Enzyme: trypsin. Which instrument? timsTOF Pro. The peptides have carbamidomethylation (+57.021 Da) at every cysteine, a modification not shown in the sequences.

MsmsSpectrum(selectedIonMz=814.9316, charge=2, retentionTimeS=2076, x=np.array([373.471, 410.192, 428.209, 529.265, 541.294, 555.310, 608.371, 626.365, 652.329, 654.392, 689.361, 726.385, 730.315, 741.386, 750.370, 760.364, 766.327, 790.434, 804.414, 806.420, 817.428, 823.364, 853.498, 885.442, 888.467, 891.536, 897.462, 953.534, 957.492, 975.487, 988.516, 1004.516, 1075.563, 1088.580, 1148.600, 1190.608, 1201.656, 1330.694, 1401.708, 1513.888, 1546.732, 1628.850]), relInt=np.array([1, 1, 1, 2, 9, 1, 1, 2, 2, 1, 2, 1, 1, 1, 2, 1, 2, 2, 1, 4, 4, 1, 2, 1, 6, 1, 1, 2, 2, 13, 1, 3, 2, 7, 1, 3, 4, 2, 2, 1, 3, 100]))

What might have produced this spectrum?
NLAELISAQLEYHK
Confidence: confident, 99%

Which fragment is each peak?
975.487  y8
541.294  b5
1088.580  y9
888.467  y7
806.420  parent-NH3²⁺
817.428  y6
1201.656  y10
689.361  y5
957.492  y8-H2O
1330.694  y11
654.392  b6
428.209  b4

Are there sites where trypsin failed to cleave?
Zero missed sites.